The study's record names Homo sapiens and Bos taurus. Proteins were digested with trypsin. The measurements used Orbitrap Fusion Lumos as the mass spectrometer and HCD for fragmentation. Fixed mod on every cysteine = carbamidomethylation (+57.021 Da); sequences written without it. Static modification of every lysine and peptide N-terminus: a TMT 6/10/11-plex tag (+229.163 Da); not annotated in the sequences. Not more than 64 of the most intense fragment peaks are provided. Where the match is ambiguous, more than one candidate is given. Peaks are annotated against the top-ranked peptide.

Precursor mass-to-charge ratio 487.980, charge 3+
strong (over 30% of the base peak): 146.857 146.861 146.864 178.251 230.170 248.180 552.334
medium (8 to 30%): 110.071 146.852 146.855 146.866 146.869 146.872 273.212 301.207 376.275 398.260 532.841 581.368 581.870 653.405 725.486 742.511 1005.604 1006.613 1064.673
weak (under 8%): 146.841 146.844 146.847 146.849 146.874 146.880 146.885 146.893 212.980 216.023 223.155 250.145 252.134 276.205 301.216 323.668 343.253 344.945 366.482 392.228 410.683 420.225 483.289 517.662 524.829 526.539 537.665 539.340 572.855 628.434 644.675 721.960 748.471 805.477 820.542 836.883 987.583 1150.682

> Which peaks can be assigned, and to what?
376.28: y1+
742.51: y4+
1064.67: y8+
532.84: y8++
581.37: y9++
301.21: b1+
398.26: b2+
552.33: b4+
628.43: y3-NH3+
725.49: y4-NH3+
572.86: y9-NH3++
273.21: a1+
252.13: int PPG
420.23: int PPGPA
230.17: tag ion
581.87: y9++ iso1

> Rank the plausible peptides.
1. APPGPAPLRK (confidence 99%)

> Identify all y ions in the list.
y1, y4, y8 and y9.

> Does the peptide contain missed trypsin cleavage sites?
Uncut after R9; total 1.

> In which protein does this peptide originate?
Protein MGARP (MGARP, A6QLZ1, Bos taurus), residues 17 to 26.

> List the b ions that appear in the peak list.
b1, b2 and b4.